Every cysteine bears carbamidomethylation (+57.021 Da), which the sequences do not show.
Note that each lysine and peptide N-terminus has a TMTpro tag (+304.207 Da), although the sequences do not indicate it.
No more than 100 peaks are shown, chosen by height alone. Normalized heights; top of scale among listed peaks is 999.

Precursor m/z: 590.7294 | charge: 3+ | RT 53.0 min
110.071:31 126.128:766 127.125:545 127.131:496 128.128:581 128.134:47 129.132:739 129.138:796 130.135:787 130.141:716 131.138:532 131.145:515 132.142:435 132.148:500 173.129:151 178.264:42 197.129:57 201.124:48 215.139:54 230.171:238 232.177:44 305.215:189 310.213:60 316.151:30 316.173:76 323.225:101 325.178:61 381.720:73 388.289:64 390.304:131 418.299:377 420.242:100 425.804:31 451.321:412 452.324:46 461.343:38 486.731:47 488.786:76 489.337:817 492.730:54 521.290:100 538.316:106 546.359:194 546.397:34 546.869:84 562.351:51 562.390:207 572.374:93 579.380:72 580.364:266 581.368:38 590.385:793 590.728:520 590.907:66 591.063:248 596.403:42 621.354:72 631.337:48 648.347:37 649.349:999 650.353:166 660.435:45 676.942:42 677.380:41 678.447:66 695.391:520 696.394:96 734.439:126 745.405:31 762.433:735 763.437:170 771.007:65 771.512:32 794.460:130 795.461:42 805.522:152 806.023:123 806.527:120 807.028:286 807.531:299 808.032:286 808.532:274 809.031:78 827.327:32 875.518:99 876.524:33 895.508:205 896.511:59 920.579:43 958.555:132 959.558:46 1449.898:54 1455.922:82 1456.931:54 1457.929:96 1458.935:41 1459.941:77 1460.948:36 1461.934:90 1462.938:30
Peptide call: LKLEVQK
Estimated confidence: 90%
Other possibilities: none
PTMs: only the fixed ones
Calculated monoisotopic mass: 1769.1596 Da
Share of listed intensity explained: 49%
Source protein: Cdc42-interacting protein 4 (Trip10, Q8CJ53)
Residues: 457-463
Residues the ladder does not order: L3-E4
Ions assigned: reporter = 129.138; reporter = 130.135; reporter = 126.128; reporter = 129.132; reporter = 130.141; reporter = 128.128; reporter = 127.125; reporter = 131.138; precursor 3+ = 590.728; reporter = 131.145; reporter = 132.148; reporter = 127.131; reporter = 132.142; y1 = 451.321; b1 = 418.299; precursor 3+ M+1 = 591.063; whole tag = 305.215; a1 = 390.304; b4 2+ = 546.869; y2 = 579.380; y3 = 678.447; y2-NH3 = 562.351; reporter = 128.134; y1 M+1 = 452.324; b6 2+ = 660.435; y5 = 920.579; y6 2+ = 676.942; b5 2+ = 596.403; b2 2+ = 425.804
Probably mixed in: DTQLITVDEK, 3+, precursor 590.68. Ions: b2 = 521.290; y2 = 580.364; b3 = 649.349; y3 = 695.391; b4 = 762.433; y4 = 794.460; b5 = 875.518; y5 = 895.508

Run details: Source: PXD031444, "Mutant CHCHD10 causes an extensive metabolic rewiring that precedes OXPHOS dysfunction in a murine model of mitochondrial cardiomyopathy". Organism(s): Mus musculus. The sample: material: heart. Cleaved with trypsin. Which instrument and fragmentation? Orbitrap Fusion Lumos and HCD.